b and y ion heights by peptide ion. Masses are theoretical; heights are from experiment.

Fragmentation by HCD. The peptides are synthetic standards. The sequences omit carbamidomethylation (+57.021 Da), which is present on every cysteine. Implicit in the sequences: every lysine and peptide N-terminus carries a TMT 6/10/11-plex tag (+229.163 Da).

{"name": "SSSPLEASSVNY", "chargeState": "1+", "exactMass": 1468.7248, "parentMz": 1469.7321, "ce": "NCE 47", "peaks": [[317.202, 0.84, "b1"], [404.234, 0.94, "b2"], [491.266, 1.00, "b3"], [588.319, 0.08, "b4"], [701.403, 0.26, "b5"], [830.446, 0.29, "b6"], [901.483, 0.05, "b7"]]}

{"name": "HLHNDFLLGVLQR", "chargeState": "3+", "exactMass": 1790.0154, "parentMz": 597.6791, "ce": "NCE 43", "peaks": [[175.119, 0.19, "y1"], [303.178, 0.05, "y2"], [309.190, 0.22, "b3^2"], [366.211, 0.28, "b4^2"], [367.229, 0.64, "b1"], [416.262, 0.06, "y3"], [423.725, 1.00, "b5^2"], [480.313, 0.55, "b2"], [497.259, 0.11, "b6^2"], [515.330, 0.04, "y4"], [553.801, 0.02, "b7^2"], [572.352, 0.36, "y5"], [617.372, 0.08, "b3"], [685.436, 0.31, "y6"], [731.415, 0.02, "b4"], [798.520, 0.13, "y7"], [846.442, 0.05, "b5"], [945.588, 0.09, "y8"], [1060.615, 0.02, "y9"], [1174.658, 0.03, "y10"]]}

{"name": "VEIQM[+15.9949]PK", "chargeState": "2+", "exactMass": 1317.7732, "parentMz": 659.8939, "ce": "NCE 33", "peaks": [[329.239, 0.56, "b1"], [458.281, 0.67, "b2"], [473.328, 1.00, "y2"], [571.365, 0.44, "b3"], [620.364, 0.11, "y3"], [699.424, 0.56, "b4"], [748.422, 0.11, "y4"], [846.459, 0.22, "b5"], [861.507, 0.11, "y5"], [990.549, 0.11, "y6"]]}

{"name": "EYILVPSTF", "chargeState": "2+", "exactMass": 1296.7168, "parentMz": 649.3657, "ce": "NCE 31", "peaks": [[166.086, 0.06, "y1"], [267.134, 0.16, "y2"], [354.166, 0.03, "y3"], [359.213, 0.04, "b1"], [451.219, 0.29, "y4"], [522.276, 0.10, "b2"], [550.287, 0.01, "y5"], [635.360, 0.35, "b3"], [748.444, 1.00, "b4"], [847.513, 0.90, "b5"], [1031.597, 0.03, "b7"]]}

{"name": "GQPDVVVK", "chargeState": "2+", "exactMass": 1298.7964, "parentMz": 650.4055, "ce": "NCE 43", "peaks": [[287.192, 0.72, "b1"], [376.276, 0.78, "y1"], [415.250, 0.93, "b2"], [475.344, 0.55, "y2"], [512.303, 0.04, "b3"], [574.413, 0.32, "y3"], [627.330, 1.00, "b4"], [673.481, 0.25, "y4"], [726.398, 0.37, "b5"], [788.508, 0.05, "y5"], [825.467, 0.27, "b6"], [885.561, 0.26, "y6"], [924.535, 0.07, "b7"]]}

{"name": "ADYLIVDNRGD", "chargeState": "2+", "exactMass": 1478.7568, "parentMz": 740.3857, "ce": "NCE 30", "peaks": [[301.207, 0.08, "b1"], [347.167, 0.01, "y3"], [416.234, 0.37, "b2"], [461.210, 1.00, "y4"], [576.237, 0.05, "y5"], [579.298, 0.08, "b3"], [645.356, 0.19, "b9^2"], [673.867, 0.11, "b10^2"], [675.306, 0.04, "y6"], [692.382, 0.18, "b4"], [788.390, 0.06, "y7"], [805.466, 0.18, "b5"], [901.474, 0.04, "y8"], [904.534, 0.10, "b6"], [1019.561, 0.45, "b7"], [1064.537, 0.16, "y9"], [1133.604, 0.01, "b8"], [1179.564, 0.05, "y10"]]}

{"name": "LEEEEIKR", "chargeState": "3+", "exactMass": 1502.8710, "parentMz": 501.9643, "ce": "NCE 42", "peaks": [[175.119, 1.00, "y1"], [266.692, 0.06, "y2^2"], [323.234, 0.31, "y3^2"], [343.254, 0.33, "b1"], [387.755, 0.37, "y4^2"], [452.277, 0.28, "y5^2"], [472.297, 0.55, "b2"], [516.798, 0.27, "y6^2"], [532.377, 0.02, "y2"], [581.319, 0.24, "y7^2"], [601.339, 0.58, "b3"], [645.461, 0.03, "y3"], [665.387, 0.42, "b7^2"], [730.382, 0.47, "b4"], [774.503, 0.02, "y4"], [859.425, 0.49, "b5"], [903.546, 0.03, "y5"], [972.509, 0.11, "b6"], [1032.589, 0.03, "y6"], [1161.631, 0.06, "y7"]]}

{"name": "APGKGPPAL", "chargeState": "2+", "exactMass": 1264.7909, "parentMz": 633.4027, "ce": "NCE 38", "peaks": [[300.192, 0.07, "y3"], [301.207, 1.00, "b1"], [397.245, 0.28, "y4"], [406.773, 0.13, "b4^2"], [435.284, 0.38, "b5^2"], [454.266, 0.02, "y5"], [455.282, 0.03, "b3"], [483.303, 0.35, "y8^2"], [483.810, 0.42, "b6^2"], [532.337, 0.02, "b7^2"], [567.855, 0.29, "b8^2"], [812.539, 0.07, "b4"], [868.545, 0.05, "y7"], [869.561, 0.10, "b5"], [965.598, 0.77, "y8"], [966.614, 0.52, "b6"]]}

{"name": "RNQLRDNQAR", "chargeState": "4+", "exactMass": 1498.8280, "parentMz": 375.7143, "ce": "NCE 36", "peaks": [[175.119, 1.00, "y1"], [193.639, 0.16, "b1^2"], [246.156, 0.51, "y2"], [250.661, 0.10, "b2^2"], [299.858, 0.08, "b5^3"], [314.690, 0.40, "b3^2"], [338.200, 0.31, "b6^3"], [371.232, 0.27, "b4^2"], [374.215, 0.19, "y3"], [376.214, 0.74, "b7^3"], [380.196, 0.14, "y6^2"], [418.900, 0.18, "b8^3"], [436.738, 0.18, "y7^2"], [442.579, 0.25, "b9^3"], [488.258, 0.19, "y4"], [500.314, 0.11, "b2"], [500.768, 0.09, "y8^2"], [506.796, 0.12, "b6^2"], [557.789, 0.13, "y9^2"], [563.818, 0.21, "b7^2"], [603.284, 0.17, "y5"]]}

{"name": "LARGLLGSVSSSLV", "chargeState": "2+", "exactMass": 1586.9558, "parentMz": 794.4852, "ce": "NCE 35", "peaks": [[118.086, 0.06, "y1"], [231.170, 0.30, "y2"], [318.202, 0.04, "y3"], [343.254, 0.10, "b1"], [414.291, 0.05, "b2"], [455.805, 0.06, "b7^2"], [492.266, 0.01, "y5"], [499.321, 0.34, "b8^2"], [548.856, 0.37, "b9^2"], [570.393, 0.11, "b3"], [592.372, 0.73, "b10^2"], [635.888, 0.70, "b11^2"], [679.404, 1.00, "b12^2"], [735.946, 0.26, "b13^2"], [740.498, 0.05, "b5"], [853.582, 0.05, "b6"], [910.604, 0.04, "b7"], [997.636, 0.10, "b8"], [1096.704, 0.07, "b9"], [1183.736, 0.06, "b10"], [1245.716, 0.04, "y13"], [1270.768, 0.06, "b11"], [1357.800, 0.12, "b12"]]}

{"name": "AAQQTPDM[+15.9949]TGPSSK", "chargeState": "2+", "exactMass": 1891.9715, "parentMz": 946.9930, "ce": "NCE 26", "peaks": [[301.207, 0.19, "b1"], [372.244, 0.25, "b2"], [376.276, 0.19, "y1"], [463.308, 0.12, "y2"], [500.303, 0.25, "b3"], [628.362, 0.44, "b4"], [647.393, 0.12, "y4"], [704.414, 0.25, "y5"], [729.409, 1.00, "b5"], [761.374, 0.06, "y12^2"], [796.893, 0.12, "y13^2"], [805.462, 0.19, "y6"], [941.489, 0.75, "b7"], [952.497, 0.56, "y7"], [1164.577, 0.81, "y9"], [1189.572, 0.12, "b9"], [1246.594, 0.12, "b10"], [1265.625, 0.31, "y10"], [1393.683, 0.12, "y11"], [1521.742, 0.12, "y12"], [1592.779, 0.12, "y13"]]}